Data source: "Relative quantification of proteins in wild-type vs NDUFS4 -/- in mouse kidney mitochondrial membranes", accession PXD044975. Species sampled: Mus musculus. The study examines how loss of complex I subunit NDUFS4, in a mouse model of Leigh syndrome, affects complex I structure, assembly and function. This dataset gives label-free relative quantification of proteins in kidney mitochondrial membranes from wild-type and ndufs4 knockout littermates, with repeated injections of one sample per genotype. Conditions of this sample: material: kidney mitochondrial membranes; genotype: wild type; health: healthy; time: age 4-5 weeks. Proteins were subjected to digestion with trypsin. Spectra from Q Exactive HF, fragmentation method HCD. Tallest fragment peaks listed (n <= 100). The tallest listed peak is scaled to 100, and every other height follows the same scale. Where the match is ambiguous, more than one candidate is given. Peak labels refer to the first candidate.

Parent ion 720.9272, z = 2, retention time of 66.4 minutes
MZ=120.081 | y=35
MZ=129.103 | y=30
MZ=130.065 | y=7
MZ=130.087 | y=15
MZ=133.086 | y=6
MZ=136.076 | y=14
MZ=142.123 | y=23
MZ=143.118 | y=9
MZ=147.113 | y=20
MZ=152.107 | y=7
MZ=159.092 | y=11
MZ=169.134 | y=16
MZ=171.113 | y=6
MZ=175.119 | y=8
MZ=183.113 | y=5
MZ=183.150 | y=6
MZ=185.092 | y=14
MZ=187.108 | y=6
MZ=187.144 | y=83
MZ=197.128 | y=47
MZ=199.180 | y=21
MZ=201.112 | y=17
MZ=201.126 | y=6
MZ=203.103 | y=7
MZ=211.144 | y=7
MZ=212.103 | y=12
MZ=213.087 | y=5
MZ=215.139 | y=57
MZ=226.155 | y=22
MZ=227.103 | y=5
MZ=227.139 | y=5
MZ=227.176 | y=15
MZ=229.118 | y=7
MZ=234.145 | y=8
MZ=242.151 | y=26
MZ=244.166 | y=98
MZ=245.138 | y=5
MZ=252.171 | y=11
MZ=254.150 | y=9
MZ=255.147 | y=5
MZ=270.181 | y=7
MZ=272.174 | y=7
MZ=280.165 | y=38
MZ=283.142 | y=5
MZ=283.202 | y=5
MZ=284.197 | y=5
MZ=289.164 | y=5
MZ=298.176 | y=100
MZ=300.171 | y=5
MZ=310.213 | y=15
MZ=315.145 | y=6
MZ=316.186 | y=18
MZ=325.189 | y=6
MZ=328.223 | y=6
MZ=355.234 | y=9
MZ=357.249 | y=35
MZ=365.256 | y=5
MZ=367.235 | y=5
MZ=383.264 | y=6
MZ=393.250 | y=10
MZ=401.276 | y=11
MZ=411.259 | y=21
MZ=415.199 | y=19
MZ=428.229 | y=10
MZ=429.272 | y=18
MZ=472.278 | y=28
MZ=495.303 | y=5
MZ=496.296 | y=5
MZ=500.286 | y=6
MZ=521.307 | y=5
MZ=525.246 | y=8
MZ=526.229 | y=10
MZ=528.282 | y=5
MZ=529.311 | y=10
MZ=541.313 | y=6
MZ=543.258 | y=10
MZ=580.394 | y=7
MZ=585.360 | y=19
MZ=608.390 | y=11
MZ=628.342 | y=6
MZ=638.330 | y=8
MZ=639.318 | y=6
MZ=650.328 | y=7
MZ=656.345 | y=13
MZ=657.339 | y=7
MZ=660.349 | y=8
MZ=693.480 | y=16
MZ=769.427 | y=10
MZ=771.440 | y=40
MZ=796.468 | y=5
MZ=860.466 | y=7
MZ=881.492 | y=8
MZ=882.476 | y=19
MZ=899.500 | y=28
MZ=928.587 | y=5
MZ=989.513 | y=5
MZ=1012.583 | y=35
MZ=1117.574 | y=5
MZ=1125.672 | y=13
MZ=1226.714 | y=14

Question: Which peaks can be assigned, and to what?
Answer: y1 (147.113), y2 (244.166), y3 (357.249), y4 (472.278), y5 (585.360), y6 (771.440), y7 (899.500), y8 (1012.583), y9 (1125.672), y10 (1226.714), b2 (215.139), b3 (316.186), b4 (429.272), y1-H2O (129.103), y1-NH3 (130.087), y2-H2O (226.155), y2-NH3 (227.139), y7-H2O (881.492), y7-NH3 (882.476), b2-H2O (197.128), b3-H2O (298.176), b4-H2O (411.259), a2 (187.144), a4 (401.276), internal LP-CO (183.150), internal TT-H2O (185.092), internal LL-CO (199.180), internal TT (203.103), internal LP (211.144), internal LL (227.176), internal LD (229.118), internal LQ (242.151), internal WL-CO (272.174), internal WL (300.171), internal TLL-H2O (310.213), internal QW (315.145), internal TLL (328.223), internal LLQ (355.234), internal WLD (415.199), internal LQW (428.229), internal WLDL (528.282), internal LLQW (541.313), internal QWLD (543.258), imm(W) (159.092)

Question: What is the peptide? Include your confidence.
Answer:
  ITTLLQWLDLPK (confidence 99%)

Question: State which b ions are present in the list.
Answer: b2, b3 and b4.

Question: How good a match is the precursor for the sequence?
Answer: That is an error of +0.7 ppm, since the calculated m/z is 720.9267.

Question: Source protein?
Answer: Ectonucleotide pyrophosphatase/phosphodiesterase family member 3 (Enpp3, Q6DYE8), residues 299 to 310.

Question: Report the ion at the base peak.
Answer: The ion at m/z 298.176 is b3-H2O, corresponding to the first 3 residues (ITT), charge 1+ after loss of water.